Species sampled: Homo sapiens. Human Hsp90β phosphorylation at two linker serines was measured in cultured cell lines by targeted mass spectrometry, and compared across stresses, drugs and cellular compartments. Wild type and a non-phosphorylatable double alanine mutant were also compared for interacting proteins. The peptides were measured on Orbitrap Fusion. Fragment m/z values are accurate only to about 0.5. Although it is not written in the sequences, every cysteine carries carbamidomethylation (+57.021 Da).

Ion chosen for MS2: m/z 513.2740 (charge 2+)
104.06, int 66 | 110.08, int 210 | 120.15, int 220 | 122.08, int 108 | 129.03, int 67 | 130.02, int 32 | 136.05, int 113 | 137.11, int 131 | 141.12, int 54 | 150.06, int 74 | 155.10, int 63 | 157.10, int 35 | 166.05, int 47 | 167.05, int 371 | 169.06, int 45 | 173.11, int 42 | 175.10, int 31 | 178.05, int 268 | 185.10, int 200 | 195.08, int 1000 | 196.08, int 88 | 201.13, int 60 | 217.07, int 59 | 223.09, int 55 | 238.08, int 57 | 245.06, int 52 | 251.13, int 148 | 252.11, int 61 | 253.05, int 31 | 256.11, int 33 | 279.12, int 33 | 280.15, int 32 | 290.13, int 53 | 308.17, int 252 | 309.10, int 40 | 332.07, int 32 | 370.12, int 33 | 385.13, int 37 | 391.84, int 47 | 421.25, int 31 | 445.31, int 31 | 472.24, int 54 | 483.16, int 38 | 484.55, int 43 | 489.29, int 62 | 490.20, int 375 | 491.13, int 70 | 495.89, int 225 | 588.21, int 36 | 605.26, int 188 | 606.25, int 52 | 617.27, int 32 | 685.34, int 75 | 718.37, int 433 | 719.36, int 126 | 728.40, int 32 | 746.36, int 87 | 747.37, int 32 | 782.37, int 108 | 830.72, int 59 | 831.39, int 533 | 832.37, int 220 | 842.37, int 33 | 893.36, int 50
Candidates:
* GHLLDSFAR(+10.01) [firm]
Mods: a heavy SILAC label on R9
Chemical formula: C39[13C]6H70N10[15N]4O13
Calculated mass: 1024.5329 Da
Explained intensity: 65%
Backbone bonds with an ion: 6 of 8
From protein: Xaa-Pro aminopeptidase 1 (XPNPEP1, Q9NQW7)
Position in protein: 465-473
Species: Homo sapiens
Observed mass: 1024.533 Da
Residues the ladder does not order: G1-H2, S6-F7
Peaks accounted for: 110.08: immonium H, 120.15: immonium F, 167.05: a2, 178.05: b2-NH3, 185.10: y1, 195.08: b2, 238.08: y2-H2O, 256.11: y2, 290.13: b3-H2O, 308.17: b3, 421.25: b4, 472.24: y4-H2O, 490.20: y4, 491.13: y4 M+1, 588.21: y5-NH3, 605.26: y5, 606.25: y5 M+1, 718.37: y6, 719.36: y6 M+1, 831.39: y7, 832.37: y7 M+1